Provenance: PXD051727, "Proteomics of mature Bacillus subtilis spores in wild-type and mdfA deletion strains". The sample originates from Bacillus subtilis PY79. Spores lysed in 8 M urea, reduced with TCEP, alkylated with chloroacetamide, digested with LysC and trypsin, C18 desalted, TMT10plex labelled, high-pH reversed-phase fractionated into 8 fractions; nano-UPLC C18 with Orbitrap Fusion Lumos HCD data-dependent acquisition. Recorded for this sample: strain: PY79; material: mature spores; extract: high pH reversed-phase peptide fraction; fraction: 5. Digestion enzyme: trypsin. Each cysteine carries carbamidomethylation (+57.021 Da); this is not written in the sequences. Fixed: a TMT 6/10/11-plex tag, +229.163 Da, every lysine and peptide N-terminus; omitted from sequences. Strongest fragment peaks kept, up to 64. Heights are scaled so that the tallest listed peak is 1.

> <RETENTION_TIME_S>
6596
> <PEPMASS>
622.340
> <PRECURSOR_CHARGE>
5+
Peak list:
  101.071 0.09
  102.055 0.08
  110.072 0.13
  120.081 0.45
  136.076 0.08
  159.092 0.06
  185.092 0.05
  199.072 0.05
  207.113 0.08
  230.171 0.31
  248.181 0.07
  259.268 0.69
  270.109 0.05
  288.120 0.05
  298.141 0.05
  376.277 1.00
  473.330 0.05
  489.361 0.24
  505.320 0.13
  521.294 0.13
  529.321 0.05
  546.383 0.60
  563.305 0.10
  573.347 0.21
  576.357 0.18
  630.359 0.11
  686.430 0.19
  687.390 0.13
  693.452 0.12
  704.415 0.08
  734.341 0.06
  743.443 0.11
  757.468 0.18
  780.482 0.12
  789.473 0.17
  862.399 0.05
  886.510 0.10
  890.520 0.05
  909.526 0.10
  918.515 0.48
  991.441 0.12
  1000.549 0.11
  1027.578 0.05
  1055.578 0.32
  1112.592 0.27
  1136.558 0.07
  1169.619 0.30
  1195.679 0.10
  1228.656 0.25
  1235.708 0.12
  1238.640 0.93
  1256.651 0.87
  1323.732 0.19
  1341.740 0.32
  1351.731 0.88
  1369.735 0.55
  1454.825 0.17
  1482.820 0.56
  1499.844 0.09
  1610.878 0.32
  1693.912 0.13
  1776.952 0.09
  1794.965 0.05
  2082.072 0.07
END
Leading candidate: GFEIIEHGGSLIQTTADTVESFGIK 99%
Modified residues: only the fixed ones; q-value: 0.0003; From protein: Uncharacterized peptidase YqhT (yqhT, P54518); Residues: 64-88; Taxon: Bacillus subtilis; Measured neutral mass: 3106.664 Da
Fragment ions: 101.07 immonium Q, 102.06 immonium E, 110.07 immonium H, 120.08 immonium F, 230.17 tag ion, 270.11 internal TAD-18, 288.12 internal TAD, 376.28 y1, 489.36 y2, 546.38 y3, 563.31 b3, 693.45 y4, 780.48 y5, 789.47 b5, 890.52 a6, 909.53 y6, 918.52 b6, 1027.58 a7, 1055.58 b7, 1112.59 b8, 1169.62 b9, 1228.66 a10, 1238.64 b10-18, 1256.65 b10, 1341.74 a11, 1351.73 b11-18, 1369.74 b11, 1454.83 a12, 1482.82 b12, 1610.88 b13, 1693.91 b14-18, 1794.97 b15-18, 2082.07 b18-18